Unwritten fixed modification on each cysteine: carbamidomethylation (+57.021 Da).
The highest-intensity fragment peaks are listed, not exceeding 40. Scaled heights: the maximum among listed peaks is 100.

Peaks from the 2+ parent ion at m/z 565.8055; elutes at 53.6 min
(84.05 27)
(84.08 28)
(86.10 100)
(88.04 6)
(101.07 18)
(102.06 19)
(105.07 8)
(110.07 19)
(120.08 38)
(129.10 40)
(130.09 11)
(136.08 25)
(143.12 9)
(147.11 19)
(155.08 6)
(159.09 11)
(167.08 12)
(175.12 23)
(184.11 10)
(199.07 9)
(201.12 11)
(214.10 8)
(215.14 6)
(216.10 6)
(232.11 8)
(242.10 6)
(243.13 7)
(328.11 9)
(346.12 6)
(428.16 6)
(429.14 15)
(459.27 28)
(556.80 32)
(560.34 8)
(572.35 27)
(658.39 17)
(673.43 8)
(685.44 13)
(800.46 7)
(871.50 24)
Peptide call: QMADILGQVR (prob. 99%)
Formula: C47H83N15O15S | Calculated mass: 1129.5914 Da | Precursor mass error: +4.5 ppm | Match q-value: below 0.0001 | Order taken from the database: Q1-M2, G7-V9
What each peak is: 84.05 -> Imm-Q-NH3; 86.10 -> Imm-L/I; 88.04 -> Imm-D; 101.07 -> a1; 175.12 -> y1; 232.11 -> a2; 242.10 -> b2-H2O; 428.16 -> b4-H2O; 429.14 -> b4-NH3; 459.27 -> y4; 556.80 -> p-H2O^2+; 572.35 -> y5; 685.44 -> y6; 800.46 -> y7; 871.50 -> y8

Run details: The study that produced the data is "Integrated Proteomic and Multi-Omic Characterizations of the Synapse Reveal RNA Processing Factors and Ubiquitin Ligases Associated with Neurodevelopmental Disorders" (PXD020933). The study's record names Homo sapiens and Mus musculus. Experimental condition: strain: hiPSC-derived induced neurons; material: induced neurons; time: 3 weeks; extract: postsynaptic density fraction. Proteolytic enzyme: trypsin. MS instrument: Q Exactive | fragmentation: HCD.